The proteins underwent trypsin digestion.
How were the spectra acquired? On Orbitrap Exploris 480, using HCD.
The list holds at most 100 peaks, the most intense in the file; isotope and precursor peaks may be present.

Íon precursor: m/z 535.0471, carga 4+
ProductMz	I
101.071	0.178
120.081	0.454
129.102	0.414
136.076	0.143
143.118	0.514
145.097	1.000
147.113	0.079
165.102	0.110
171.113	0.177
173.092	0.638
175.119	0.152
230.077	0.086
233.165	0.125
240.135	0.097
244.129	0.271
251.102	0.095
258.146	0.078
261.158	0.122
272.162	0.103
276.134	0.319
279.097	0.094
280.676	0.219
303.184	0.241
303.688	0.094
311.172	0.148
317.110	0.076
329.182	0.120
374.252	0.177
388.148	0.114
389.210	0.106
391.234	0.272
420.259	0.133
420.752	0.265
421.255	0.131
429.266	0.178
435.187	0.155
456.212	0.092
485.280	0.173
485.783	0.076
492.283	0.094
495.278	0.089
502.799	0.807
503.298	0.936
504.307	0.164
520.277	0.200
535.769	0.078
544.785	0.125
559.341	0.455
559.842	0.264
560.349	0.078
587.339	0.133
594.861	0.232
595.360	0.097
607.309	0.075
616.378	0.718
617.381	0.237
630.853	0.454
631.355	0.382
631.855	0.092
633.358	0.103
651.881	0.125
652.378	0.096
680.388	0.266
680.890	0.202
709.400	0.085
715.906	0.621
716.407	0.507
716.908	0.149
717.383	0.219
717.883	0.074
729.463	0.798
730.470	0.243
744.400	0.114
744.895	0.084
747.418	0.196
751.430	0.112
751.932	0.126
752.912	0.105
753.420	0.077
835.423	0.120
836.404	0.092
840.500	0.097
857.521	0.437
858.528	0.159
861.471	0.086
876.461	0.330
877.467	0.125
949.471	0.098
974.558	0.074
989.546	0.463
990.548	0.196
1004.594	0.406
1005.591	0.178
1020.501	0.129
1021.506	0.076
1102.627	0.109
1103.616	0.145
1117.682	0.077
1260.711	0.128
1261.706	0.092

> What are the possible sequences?
IKDYISDNALFQLLEAKR
Assignment confidence: 0.99

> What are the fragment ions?
101.071 immonium Q | 120.081 immonium F | 136.076 immonium Y | 175.119 y1+ | 230.077 int. DN | 233.165 int. LF-CO | 244.129 int. KD | 251.102 int. DY-CO | 261.158 int. LF | 276.134 int. FQ | 279.097 int. DY | 311.172 int. EAK-H2O | 317.110 int. SDN | 329.182 int. EAK | 374.252 y3+ | 388.148 int. SDNA | 420.259 y7-H2O++ | 420.752 y7-NH3++ | 421.255 y7-NH3++ isotope | 429.266 y7++ | 485.280 y4-H2O+ | 492.283 a4+ | 502.799 y8++ | 503.298 y4+ | 520.277 b4+ | 559.341 y9++ | 559.842 y9++ isotope | 560.349 y9++ 2nd isotope | 594.861 y10++ | 595.360 y10++ isotope | 616.378 y5+ | 617.381 y5+ isotope | 633.358 b5+ | 651.881 y11++ | 652.378 y11++ isotope | 709.400 y12++ | 729.463 y6+ | 730.470 y6+ isotope | 744.400 y13-NH3++ | 752.912 y13++ | 753.420 y13++ isotope | 835.423 b7+ | 840.500 y7-NH3+ | 857.521 y7+ | 858.528 y7+ isotope | 949.471 b8+ | 1004.594 y8+ | 1005.591 y8+ isotope | 1020.501 b9+ | 1021.506 b9+ isotope | 1117.682 y9+

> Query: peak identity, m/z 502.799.
The peak at m/z 502.799 is y8++: the last 8 residues (FQLLEAKR), charge 2+.

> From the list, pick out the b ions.
b4, b5, b7, b8 and b9.

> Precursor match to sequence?
Calculated m/z 535.0468 implies an error of +0.6 ppm.

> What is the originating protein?
Gliding motility associated protein GldN (Celly_0756, F0RCB1, Cellulophaga lytica), residues 268 to 285.